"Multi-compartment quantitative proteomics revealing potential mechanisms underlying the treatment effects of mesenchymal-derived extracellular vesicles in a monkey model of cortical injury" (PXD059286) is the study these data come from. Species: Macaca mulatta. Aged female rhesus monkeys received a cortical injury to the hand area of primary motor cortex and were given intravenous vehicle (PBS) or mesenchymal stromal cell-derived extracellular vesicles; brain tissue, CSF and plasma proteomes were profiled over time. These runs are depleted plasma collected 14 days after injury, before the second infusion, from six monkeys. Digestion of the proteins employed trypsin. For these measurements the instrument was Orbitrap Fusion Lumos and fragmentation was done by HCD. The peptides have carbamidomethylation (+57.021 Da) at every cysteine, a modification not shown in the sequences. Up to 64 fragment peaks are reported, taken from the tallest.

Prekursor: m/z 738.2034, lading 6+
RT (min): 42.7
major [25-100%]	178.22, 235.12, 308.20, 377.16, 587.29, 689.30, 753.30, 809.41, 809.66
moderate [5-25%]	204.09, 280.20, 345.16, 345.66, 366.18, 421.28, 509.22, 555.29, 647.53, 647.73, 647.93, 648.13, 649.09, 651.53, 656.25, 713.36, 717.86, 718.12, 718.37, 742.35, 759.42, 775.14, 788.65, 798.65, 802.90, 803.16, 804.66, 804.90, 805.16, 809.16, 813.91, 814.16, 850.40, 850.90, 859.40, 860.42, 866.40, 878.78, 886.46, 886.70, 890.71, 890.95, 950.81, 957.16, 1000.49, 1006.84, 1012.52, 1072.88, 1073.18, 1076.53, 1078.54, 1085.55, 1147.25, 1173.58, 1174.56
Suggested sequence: HPHEPHEHGRPPPPDKRDHLHGPPLPQGTPPLLPM[+15.9949]SCSR (0.60)
Observed mass: 4423.177 Da
Identified fragments: 235.12 -> b2, 308.20 -> internal PPL, 345.16 -> y6-CH4SO++, 366.18 -> internal DHL, 377.16 -> y6++, 421.28 -> internal PPLL, 509.22 -> y4, 555.29 -> y10-CH4SO++, 587.29 -> y10++, 656.25 -> y5, 689.30 -> y6-CH4SO, 753.30 -> y6, 850.40 -> b15-H2O++, 850.90 -> b15-H2O++ M+1, 859.40 -> b15++, 866.40 -> y7, 1012.52 -> y9-CH4SO, 1076.53 -> y9, 1173.58 -> y10